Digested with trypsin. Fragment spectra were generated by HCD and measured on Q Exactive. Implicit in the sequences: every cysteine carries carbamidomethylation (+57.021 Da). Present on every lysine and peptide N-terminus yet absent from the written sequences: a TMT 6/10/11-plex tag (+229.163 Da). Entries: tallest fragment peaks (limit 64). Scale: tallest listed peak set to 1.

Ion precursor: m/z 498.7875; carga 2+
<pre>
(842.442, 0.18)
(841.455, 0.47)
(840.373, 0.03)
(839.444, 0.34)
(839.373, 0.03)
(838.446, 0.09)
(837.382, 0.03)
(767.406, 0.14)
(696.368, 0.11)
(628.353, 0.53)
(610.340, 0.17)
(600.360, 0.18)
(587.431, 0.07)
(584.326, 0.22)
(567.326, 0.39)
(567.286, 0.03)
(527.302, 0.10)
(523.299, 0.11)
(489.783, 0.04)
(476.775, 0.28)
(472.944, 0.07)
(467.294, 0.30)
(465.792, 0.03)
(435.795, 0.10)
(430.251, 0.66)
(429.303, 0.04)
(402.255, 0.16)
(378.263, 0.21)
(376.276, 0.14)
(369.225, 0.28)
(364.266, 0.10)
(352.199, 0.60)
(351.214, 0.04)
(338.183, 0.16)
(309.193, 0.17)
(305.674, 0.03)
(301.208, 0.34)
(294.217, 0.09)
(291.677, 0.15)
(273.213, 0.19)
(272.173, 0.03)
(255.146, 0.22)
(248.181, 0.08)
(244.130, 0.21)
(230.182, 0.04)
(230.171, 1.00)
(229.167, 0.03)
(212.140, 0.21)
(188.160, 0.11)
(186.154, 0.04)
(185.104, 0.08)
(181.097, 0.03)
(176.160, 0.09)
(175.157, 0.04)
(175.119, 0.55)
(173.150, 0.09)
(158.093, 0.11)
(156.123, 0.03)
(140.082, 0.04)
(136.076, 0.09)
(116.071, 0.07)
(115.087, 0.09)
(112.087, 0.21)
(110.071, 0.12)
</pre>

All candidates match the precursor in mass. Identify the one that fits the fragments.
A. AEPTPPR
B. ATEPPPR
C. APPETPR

Option: A; peptide: AEPTPPR. The b and y ion matches total 9 for A, 7 for B and 4 for C.

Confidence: 0.99
Ion assignments: 175.119 y1, 272.173 y2, 369.225 y3, 567.326 y5, 696.368 y6, 301.208 b1, 430.251 b2, 527.302 b3, 628.353 b4, 158.093 y1-NH3, 255.146 y2-NH3, 351.214 y3-H2O, 352.199 y3-NH3, 610.340 b4-H2O, 273.213 a1, 402.255 a2, 600.360 a4, 489.783 parent-H2O++, 112.087 imm R-NH3, 230.171 tag ion